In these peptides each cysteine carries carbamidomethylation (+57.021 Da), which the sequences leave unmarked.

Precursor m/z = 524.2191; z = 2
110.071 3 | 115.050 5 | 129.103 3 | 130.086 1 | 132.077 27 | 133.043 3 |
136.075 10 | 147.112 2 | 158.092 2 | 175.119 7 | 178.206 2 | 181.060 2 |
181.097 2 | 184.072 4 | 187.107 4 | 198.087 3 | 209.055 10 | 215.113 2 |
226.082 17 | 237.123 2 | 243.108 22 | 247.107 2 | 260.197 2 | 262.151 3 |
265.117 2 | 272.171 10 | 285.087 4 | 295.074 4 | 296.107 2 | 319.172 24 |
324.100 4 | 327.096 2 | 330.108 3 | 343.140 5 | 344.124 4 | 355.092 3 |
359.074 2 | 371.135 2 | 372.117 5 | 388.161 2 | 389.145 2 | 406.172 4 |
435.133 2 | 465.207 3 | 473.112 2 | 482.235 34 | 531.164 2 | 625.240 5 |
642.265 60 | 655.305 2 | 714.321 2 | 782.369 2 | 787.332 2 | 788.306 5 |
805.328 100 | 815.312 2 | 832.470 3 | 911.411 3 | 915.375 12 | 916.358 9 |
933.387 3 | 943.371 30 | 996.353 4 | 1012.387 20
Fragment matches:
y(1) +R 175.119
y(2) +S 262.151
y(3) +G 319.172
y(4) +Y 482.235
y(5) +C 642.265
y(6) +Y 805.328
y(7) +Q 933.387
b(2) +NQ 243.108
b(3) +Y 406.172
y(1)-NH3 158.092
y(4)-NH3 465.207
y(5)-NH3 625.240
y(6)-NH3 788.306
y(7)-H2O 915.375
y(7)-NH3 916.358
b(2)-NH3 226.082
b(3)-H2O 388.161
b(3)-NH3 389.145
a(2) 215.113
int(YC-CO) 296.107
int(YC) 324.100
Imm-C(cam) 133.043
Imm-Y 136.075
Peptide call: NQYCYGSR
Estimated confidence: 99%
Alternative assignments: none in contention
Mass error: -0.3 ppm
Intensity explained: 63%
Bond coverage: 7 of 7
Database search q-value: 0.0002
Measured neutral mass: 1046.424 Da
Stretches of unproven order: none

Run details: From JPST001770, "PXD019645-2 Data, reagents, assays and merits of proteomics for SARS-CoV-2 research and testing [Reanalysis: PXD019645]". The sample was digested using trypsin. Note that the instrument was Orbitrap Fusion Lumos.